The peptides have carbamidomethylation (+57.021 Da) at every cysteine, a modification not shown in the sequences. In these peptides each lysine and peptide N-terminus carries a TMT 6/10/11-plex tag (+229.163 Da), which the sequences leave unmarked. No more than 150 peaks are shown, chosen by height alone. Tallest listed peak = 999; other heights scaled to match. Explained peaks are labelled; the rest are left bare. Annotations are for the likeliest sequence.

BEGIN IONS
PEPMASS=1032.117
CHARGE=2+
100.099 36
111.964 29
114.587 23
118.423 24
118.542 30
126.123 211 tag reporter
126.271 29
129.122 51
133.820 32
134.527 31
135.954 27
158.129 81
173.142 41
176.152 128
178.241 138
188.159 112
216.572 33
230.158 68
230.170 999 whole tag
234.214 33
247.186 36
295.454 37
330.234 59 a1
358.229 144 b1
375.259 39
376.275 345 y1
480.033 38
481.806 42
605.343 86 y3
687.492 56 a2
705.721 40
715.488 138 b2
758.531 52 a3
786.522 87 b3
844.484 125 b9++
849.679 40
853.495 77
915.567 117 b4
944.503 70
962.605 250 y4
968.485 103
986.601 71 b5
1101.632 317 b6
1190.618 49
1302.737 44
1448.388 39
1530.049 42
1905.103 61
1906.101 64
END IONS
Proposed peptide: QKAEADKNDK (0.99)
Calculated mass: 2062.2194 Da | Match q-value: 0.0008 | Order taken from the database: N8-D9

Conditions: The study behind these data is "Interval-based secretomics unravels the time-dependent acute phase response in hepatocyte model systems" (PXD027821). The sample was taken from Homo sapiens. Experimental condition: material: secretome (cell culture supernatant). The peptides result from digestion with trypsin. Measurements were performed with Q Exactive as the instrument.